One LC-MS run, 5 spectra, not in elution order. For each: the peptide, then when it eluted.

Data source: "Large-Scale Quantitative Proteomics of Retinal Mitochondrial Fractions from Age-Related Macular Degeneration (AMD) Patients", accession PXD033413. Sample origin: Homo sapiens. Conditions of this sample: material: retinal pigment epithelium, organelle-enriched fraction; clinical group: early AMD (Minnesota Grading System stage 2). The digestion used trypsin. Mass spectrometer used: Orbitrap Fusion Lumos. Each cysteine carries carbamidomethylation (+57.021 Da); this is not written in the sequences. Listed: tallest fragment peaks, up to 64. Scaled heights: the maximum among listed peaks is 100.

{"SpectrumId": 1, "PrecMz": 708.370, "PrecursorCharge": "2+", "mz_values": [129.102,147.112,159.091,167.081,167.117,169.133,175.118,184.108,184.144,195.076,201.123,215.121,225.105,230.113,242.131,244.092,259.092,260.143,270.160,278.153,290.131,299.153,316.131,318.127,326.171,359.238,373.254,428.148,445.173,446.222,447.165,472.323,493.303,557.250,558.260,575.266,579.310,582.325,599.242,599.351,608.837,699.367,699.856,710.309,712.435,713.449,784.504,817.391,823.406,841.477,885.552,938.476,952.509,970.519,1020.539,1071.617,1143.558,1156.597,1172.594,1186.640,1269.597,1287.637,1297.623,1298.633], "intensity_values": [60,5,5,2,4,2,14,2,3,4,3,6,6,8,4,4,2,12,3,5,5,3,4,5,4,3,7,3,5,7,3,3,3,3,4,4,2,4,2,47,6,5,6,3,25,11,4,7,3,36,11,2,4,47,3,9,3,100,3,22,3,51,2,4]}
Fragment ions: y9 at 1156.597; y10 at 1287.637; y8 at 970.519; y5 at 599.351; y7 at 841.477; y6 at 712.435; y1 at 175.118; b2 at 260.143; b6 at 817.391; y3 at 373.254; b3 at 446.222; prec-NH3 2+ at 699.856; immonium W at 159.091; WEE internal at 445.173; prec-H2O 2+ at 699.367; MW-CO internal at 290.131; MW internal at 318.127; WE internal at 316.131; y8-H2O at 952.509; y5-NH3 at 582.325; PEV internal at 326.171; b2-H2O at 242.131; b4 at 575.266; b4-H2O at 557.250; EE internal at 259.092
Likeliest peptide: KMWEELPEVVR
Estimated probability: 99%
Other possibilities: none
tR = 72.5 min

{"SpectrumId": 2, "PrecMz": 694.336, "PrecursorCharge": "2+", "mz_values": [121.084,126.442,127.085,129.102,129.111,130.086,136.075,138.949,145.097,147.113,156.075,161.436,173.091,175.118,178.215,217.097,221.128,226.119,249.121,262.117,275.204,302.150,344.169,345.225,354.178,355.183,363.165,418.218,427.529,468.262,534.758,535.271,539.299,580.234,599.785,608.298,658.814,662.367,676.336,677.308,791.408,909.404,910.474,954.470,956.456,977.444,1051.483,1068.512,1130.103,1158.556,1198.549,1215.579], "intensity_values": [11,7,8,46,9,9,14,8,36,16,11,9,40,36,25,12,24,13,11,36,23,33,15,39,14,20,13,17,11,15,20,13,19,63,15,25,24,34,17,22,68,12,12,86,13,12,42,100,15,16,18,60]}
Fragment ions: y8 at 1068.512; y7 at 954.470; y6 at 791.408; b5-NH3 at 580.234; y9 at 1215.579; y1-H2O at 129.102; y8-NH3 at 1051.483; b2 at 173.091; a2 at 145.097; FN internal at 262.117; y5 at 662.367; b3-H2O at 302.150; y9 2+ at 608.298; y10 2+ at 658.814; TF-CO internal at 221.128; y2 at 275.204; y8 2+ at 534.758; y9-NH3 at 1198.549; y1 at 147.113; y9-NH3 2+ at 599.785; immonium Y at 136.075; TFN internal at 363.165; TF internal at 249.121; y1-NH3 at 130.086
Likeliest peptide: ATFNYENCLKK
Estimated probability: 99%
Other possibilities: none
tR = 35.2 min

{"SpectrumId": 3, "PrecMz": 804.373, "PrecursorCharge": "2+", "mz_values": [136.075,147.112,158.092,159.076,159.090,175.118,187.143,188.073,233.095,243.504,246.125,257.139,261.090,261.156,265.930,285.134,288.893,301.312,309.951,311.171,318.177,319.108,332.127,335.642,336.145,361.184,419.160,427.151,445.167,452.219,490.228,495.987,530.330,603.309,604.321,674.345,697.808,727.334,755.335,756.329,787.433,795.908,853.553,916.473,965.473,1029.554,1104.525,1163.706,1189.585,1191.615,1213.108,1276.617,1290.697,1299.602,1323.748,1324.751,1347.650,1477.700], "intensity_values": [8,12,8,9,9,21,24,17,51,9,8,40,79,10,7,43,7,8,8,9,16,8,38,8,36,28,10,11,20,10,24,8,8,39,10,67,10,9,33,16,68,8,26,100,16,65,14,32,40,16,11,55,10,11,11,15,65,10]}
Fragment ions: y8 at 916.473; b2 at 261.090; y7 at 787.433; y6 at 674.345; y9 at 1029.554; y12 at 1347.650; y11 at 1276.617; a2 at 233.095; y10 at 1189.585; y5 at 603.309; b3 at 332.127; y3 at 361.184; y4 at 490.228; y1 at 175.118; b4 at 419.160; AS internal at 159.076; ASC internal at 319.108; y1-NH3 at 158.092
Likeliest peptide: MEASCLELALEGER
Estimated probability: 99%
Other possibilities: none
tR = 89.0 min

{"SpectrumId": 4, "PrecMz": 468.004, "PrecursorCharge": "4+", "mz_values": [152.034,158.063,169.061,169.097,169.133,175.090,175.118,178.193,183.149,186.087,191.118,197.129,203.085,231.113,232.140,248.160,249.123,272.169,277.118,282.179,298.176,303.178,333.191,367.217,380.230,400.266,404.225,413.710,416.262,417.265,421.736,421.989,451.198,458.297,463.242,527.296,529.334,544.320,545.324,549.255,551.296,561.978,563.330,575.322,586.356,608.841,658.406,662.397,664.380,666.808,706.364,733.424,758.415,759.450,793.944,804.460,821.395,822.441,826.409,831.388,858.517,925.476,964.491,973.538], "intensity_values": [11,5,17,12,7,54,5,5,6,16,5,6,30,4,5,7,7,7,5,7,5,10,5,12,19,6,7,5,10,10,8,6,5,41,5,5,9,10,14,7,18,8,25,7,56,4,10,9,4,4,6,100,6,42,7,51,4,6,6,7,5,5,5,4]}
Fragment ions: y6 at 759.450; y4 at 563.330; y6 2+ at 380.230; b2-NH3 at 169.061; b2 at 186.087; y5 at 662.397; y14 3+ at 561.978; y14 4+ at 421.736; y2 at 272.169; PAL internal at 282.179; y13 2+ at 793.944; y12 2+ at 758.415; y14 4+ iso1 at 421.989; y3 at 400.266; y1 at 175.118; y7 at 858.517; y10 2+ at 608.841; y8 at 973.538
Likeliest peptide: GQPALWDKDVPVYKPR
Estimated probability: 99%
Other possibilities: none
Probable co-eluting peptide: MAFGAPLTK (2+), giving b2 at 203.085; y2 at 248.160; y4 at 458.297; y5 at 529.334; y6 at 586.356; y7 at 733.424; y8 at 804.460
tR = 57.8 min

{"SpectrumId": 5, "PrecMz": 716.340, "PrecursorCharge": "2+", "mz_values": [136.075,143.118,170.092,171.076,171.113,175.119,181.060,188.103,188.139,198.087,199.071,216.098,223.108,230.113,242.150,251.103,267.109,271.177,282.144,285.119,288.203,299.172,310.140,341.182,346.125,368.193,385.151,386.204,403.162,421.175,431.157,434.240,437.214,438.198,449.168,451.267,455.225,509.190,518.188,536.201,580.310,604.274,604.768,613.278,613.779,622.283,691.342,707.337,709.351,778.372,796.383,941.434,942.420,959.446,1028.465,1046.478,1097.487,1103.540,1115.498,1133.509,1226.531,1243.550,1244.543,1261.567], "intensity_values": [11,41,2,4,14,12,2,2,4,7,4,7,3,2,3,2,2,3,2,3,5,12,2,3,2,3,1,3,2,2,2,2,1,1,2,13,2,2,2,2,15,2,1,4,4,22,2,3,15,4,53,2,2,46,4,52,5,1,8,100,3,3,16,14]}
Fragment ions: y9 at 1133.509; y6 at 796.383; y8 at 1046.478; y7 at 959.446; a2 at 143.118; y10-H2O 2+ at 622.283; y10-NH3 at 1244.543; y5 at 709.351; y4 at 580.310; y10 at 1261.567; b2 at 171.113; y3 at 451.267; y1 at 175.119; b3 at 299.172; immonium Y at 136.075; y9-H2O at 1115.498; QS internal at 216.098; QS-H2O internal at 198.087; y2 at 288.203; y6-H2O at 778.372; y8-H2O at 1028.465; b4 at 386.204; y10-H2O at 1243.550; b4-H2O at 368.193; a3 at 271.177; SY-CO internal at 223.108; LQ internal at 242.150; prec-H2O 2+ at 707.337; b3-NH3 at 282.144; b5-H2O at 455.225; QS-CO internal at 188.103; YSEE internal at 509.190; SEE internal at 346.125; y3-NH3 at 434.240; y7-NH3 at 942.420; y5-H2O at 691.342; y7-H2O at 941.434; SY internal at 251.103
Likeliest peptide: GLQSSYSEEYLR
Estimated probability: 99%
Other possibilities: none
tR = 51.6 min